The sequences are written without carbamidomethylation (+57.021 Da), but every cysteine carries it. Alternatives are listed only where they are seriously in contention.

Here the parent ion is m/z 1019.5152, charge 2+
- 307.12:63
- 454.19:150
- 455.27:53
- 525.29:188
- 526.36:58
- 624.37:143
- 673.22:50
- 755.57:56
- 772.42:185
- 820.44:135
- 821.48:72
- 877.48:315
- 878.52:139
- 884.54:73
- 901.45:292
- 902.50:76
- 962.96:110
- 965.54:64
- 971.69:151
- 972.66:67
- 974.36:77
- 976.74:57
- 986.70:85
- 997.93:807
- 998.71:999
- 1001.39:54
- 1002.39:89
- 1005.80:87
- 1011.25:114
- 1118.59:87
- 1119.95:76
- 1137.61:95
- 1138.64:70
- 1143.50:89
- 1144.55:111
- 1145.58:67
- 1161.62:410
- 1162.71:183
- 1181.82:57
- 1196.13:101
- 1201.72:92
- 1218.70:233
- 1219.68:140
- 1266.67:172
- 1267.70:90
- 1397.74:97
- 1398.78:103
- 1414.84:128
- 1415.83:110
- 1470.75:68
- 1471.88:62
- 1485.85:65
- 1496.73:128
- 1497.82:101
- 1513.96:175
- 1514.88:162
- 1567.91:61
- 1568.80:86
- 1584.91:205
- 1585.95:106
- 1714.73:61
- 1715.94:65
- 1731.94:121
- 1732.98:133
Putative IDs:
#1 (+43.01)-ARLMQEEIFGPVVAFCK, 0.80
#2 anything else, 0.20
Precursor neutral mass: 2037.016 Da
Labelled peaks: 307.12 [y2], 454.19 [y3], 455.27 [y3 13C], 525.29 [y4], 526.36 [y4 13C], 624.37 [y5], 755.57 [b6-NH3], 772.42 [b6], 820.44 [y7], 821.48 [y7 13C], 877.48 [y8], 878.52 [y8 13C], 901.45 [b7], 902.50 [b7 13C], 1137.61 [y10], 1138.64 [y10 13C], 1143.50 [b9-H2O], 1144.55 [b9-NH3], 1145.58 [b9-NH3 13C], 1161.62 [b9], 1162.71 [b9 13C], 1218.70 [b10], 1219.68 [b10 13C], 1266.67 [y11], 1267.70 [y11 13C], 1397.74 [b12-NH3], 1398.78 [b12-NH3 13C], 1414.84 [b12], 1415.83 [b12 13C], 1485.85 [a13], 1496.73 [b13-NH3], 1497.82 [b13-NH3 13C], 1513.96 [b13], 1514.88 [b13 13C], 1567.91 [b14-NH3], 1584.91 [b14], 1585.95 [b14 13C], 1731.94 [b15], 1732.98 [b15 13C]

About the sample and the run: Derived from Bacillus subtilis subsp. subtilis str. 168. Digest: trypsin. Acquired with CID fragmentation. Fragment masses are of low resolution, good to about 0.5 m/z.